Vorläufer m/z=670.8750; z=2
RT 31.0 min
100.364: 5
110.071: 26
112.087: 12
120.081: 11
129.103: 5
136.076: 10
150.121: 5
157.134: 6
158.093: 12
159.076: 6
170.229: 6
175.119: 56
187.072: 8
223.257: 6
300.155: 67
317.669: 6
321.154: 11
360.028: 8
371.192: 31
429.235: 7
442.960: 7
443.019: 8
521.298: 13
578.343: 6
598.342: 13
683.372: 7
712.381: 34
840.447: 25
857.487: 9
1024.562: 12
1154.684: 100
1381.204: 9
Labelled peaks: 175.119 -> y1, 857.487 -> y8, 429.235 -> y8++, 521.298 -> y10++, 1154.684 -> y11, 187.072 -> b2, 300.155 -> b3, 371.192 -> b4, 158.093 -> y1-NH3, 598.342 -> y6-NH3, 712.381 -> y7-NH3, 840.447 -> y8-NH3, 1024.562 -> y10-NH3, 159.076 -> a2, 112.087 -> imm(R-NH3)
Call: ADIAIQNGGGLRR
How sure: very likely
Mods: none
Molecular formula: C55H97N21O18
Monoisotopic mass: 1339.7320 Da
Error: +2.5 ppm
Matched intensity: 74%
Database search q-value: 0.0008
Order not fixed by the main ion series: A1-D2, Q6-R12

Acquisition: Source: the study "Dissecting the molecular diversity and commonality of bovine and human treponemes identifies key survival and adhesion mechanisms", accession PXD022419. Sample details: material: cell pellet. Digestion: trypsin. Run on Q Exactive.